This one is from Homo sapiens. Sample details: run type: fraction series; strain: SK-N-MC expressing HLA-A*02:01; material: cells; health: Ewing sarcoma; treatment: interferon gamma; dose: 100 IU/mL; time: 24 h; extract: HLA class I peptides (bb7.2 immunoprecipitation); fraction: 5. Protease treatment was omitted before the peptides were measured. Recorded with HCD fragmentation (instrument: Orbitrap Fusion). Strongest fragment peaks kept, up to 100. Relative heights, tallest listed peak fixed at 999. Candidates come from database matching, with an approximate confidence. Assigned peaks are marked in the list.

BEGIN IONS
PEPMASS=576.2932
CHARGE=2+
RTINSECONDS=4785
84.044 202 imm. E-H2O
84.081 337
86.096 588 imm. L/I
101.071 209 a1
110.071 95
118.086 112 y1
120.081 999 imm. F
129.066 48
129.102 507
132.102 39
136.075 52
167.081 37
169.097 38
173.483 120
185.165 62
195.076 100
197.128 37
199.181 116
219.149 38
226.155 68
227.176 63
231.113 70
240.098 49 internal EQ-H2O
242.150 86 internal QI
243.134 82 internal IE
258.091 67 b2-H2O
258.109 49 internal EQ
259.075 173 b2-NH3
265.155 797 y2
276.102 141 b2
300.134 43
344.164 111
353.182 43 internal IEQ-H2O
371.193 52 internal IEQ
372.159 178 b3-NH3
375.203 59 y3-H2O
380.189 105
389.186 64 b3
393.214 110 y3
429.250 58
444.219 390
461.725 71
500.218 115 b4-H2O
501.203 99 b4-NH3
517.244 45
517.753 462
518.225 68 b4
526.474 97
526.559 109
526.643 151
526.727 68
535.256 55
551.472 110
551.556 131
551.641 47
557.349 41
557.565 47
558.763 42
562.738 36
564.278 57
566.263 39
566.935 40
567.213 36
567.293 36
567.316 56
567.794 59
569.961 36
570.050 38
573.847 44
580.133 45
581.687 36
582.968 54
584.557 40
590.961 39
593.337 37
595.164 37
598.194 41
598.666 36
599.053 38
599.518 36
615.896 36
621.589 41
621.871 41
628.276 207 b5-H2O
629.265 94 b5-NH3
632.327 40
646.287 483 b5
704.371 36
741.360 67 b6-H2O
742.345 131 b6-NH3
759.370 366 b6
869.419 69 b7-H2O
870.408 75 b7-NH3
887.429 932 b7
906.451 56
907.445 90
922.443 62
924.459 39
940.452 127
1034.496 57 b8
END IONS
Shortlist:
#1 QM[Oxidation]IEQIQFV	0.99
Share of listed intensity explained: 55%
Bond coverage: 7 of 8
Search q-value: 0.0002
Protein: Hepatocyte nuclear factor 4-gamma (HNF4G, Q14541)
Position in protein: 301-309
Species: Homo sapiens